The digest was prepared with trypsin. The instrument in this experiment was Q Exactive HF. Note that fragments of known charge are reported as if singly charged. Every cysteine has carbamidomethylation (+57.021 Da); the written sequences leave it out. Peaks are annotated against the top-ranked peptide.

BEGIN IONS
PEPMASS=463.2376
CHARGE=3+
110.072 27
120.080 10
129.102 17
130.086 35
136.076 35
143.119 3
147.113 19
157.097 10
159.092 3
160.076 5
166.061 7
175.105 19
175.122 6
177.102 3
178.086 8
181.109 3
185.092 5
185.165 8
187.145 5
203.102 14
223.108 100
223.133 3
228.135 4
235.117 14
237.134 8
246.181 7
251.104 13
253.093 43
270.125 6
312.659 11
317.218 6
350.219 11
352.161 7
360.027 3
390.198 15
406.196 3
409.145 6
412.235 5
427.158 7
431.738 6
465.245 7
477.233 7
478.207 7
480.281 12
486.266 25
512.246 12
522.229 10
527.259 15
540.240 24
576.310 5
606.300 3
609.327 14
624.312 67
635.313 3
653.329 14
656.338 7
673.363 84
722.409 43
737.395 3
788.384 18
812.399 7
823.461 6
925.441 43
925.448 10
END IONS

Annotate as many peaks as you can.
175.12	y_1
576.31	y_5
673.36	y_6
788.38	y_7
925.45	y_8
251.10	b_2
812.40	b_7
656.34	y_6-NH3
223.11	a_2
350.22	internal LVH
352.16	internal VHD
465.25	internal LVHD
110.07	immonium H
136.08	immonium Y

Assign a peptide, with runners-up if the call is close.
SYLVHDPNSSLR
Reliability: almost certain

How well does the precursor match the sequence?
Taking 463.2370 as the calculated m/z, the error equals +1.3 ppm.

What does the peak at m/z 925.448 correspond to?
Peak m/z 925.448 -> y_8: the last 8 residues (HDPNSSLR), charge 1+.

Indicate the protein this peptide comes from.
Ribosomal protein S17 (BJF96_g10042, A0A2J8DME2), residues 52 to 63.

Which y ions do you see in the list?
y1, y5, y6, y7 and y8.